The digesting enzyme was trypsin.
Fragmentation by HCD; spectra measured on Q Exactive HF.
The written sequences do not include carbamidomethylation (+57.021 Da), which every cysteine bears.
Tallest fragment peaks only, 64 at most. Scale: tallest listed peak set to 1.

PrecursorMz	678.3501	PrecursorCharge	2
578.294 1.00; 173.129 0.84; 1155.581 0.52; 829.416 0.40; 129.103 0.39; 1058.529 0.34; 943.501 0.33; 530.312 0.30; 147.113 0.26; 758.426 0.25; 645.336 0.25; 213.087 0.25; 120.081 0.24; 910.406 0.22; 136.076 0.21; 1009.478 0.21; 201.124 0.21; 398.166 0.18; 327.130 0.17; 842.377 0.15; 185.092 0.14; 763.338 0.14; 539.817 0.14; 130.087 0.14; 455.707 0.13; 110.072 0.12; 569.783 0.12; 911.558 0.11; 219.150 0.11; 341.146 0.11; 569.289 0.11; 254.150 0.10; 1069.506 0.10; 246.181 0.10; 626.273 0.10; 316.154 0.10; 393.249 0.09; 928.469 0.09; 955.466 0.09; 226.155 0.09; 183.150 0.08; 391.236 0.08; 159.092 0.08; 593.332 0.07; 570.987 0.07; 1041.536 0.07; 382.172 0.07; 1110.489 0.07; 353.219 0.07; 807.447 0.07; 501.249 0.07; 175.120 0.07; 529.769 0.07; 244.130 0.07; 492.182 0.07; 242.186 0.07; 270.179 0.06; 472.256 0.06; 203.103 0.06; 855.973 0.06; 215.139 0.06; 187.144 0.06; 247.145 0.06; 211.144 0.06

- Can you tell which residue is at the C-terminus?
  K, that is, lysine.

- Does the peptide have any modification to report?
  No reportable modification.

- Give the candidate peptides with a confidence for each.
  SLPDNAIDHFVK
Confidence: 99%

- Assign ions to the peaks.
  147.113 (y1), 246.181 (y2), 393.249 (y3), 530.312 (y4), 645.336 (y5), 758.426 (y6), 943.501 (y8), 472.256 (y8^2), 1058.529 (y9), 529.769 (y9^2), 1155.581 (y10), 578.294 (y10^2), 201.124 (b2), 129.103 (y1-H2O), 130.087 (y1-NH3), 569.289 (y10-H2O^2), 569.783 (y10-NH3^2), 173.129 (a2), 270.179 (a3), 183.150 (int. LP-CO), 185.092 (int. PD-CO), 211.144 (int. LP), 213.087 (int. PD), 219.150 (int. FV-CO), 247.145 (int. FV), 327.130 (int. PDN), 398.166 (int. PDNA), 110.072 (immonium H), 120.081 (immonium F)

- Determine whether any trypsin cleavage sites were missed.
  The peptide contains none.